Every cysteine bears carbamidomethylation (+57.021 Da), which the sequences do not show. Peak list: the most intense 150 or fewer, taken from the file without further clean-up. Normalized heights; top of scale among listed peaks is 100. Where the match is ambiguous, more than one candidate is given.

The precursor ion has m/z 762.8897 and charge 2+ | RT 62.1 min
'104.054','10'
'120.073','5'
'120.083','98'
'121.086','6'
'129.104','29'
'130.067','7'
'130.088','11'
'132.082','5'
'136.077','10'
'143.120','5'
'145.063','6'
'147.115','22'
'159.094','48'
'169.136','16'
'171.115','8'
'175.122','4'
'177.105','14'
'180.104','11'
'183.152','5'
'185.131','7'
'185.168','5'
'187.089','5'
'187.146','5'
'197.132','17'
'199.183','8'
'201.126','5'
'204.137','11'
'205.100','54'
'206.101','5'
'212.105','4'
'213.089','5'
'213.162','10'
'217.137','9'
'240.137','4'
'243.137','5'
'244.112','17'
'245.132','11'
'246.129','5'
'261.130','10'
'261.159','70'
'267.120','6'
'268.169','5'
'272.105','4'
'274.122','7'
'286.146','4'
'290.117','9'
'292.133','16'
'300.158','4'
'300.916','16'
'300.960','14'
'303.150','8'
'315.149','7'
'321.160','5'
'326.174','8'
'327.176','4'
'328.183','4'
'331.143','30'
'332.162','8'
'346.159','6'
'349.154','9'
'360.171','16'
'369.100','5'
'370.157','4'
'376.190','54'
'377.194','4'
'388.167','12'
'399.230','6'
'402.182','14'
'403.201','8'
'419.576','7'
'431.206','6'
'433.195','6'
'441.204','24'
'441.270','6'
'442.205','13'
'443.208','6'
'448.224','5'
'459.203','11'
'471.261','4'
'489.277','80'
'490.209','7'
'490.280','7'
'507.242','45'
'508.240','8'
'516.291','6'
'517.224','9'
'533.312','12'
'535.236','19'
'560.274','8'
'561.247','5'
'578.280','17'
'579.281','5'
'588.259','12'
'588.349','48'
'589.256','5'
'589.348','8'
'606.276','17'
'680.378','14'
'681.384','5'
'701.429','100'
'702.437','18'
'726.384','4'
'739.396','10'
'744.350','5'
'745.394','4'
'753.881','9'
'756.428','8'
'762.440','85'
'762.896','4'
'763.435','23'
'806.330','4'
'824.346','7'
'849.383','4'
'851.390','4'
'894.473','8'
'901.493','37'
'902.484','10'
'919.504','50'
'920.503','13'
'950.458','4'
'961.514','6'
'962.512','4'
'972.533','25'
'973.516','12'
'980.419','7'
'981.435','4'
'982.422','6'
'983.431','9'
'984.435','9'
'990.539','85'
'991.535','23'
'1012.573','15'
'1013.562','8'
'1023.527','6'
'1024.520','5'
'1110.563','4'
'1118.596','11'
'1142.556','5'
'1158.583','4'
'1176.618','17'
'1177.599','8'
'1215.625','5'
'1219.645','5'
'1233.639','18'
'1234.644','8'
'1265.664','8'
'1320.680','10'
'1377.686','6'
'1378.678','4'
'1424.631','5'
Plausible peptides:
1. FGSGWAW(diox)LVLDGGK | 0.90
PTMs: dioxidation on W7 | Calculated monoisotopic mass: 1523.7409 Da | Share of listed intensity explained: 64% | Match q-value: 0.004 | Residues whose order the peaks leave open: none
Peak labels: y1+ (147.115) | y2+ (204.137) | y3+ (261.159) | y4+ (376.190) | y5+ (489.277) | y6+ (588.349) | y7+ (701.429) | y8+ (919.504) | y9+ (990.539) | y10+ (1176.618) | y11+ (1233.639) | y12+ (1320.680) | y13+ (1377.686) | b2+ (205.100) | b3+ (292.133) | b4+ (349.154) | b5+ (535.236) | b6+ (606.276) | b7+ (824.346) | y1-H2O+ (129.104) | y1-NH3+ (130.088) | y5-H2O+ (471.261) | y8-H2O+ (901.493) | y9-H2O+ (972.533) | y9-NH3+ (973.516) | y11-H2O+ (1215.625) | b2-H2O+ (187.089) | b3-H2O+ (274.122) | b4-H2O+ (331.143) | b5-H2O+ (517.224) | b6-H2O+ (588.259) | b7-H2O+ (806.330) | a2+ (177.105) | a4+ (321.160) | a5+ (507.242) | a6+ (578.280) | precursor-H2O++ (753.881) | internal GS (145.063) | internal LV-CO (185.168) | internal LV (213.162) | internal GW (244.112) | internal AW(diox) (290.117) | internal GWA (315.149) | internal W(diox)L (332.162) | internal GSGW (388.167) | internal SGWA (402.182) | internal AW(diox)L (403.201) | immonium F (120.083) | immonium W (159.094) | immonium F isotope (121.086) | b2+ isotope (206.101) | y4+ isotope (377.194) | y5+ isotope (490.280) | a6+ isotope (579.281) | y6+ isotope (589.348) | y7+ isotope (702.437) | y8+ isotope (920.503) | y9+ isotope (991.535) | y11+ isotope (1234.644) | y13+ isotope (1378.678)

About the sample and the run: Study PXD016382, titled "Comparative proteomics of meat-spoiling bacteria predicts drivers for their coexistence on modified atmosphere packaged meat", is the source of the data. The sample: material: bacterial cells; medium: meat simulation medium; time: exponential growth phase. Enzymatic digestion was performed using trypsin. Peptides were fragmented with HCD and the spectra were recorded on Q Exactive HF-X.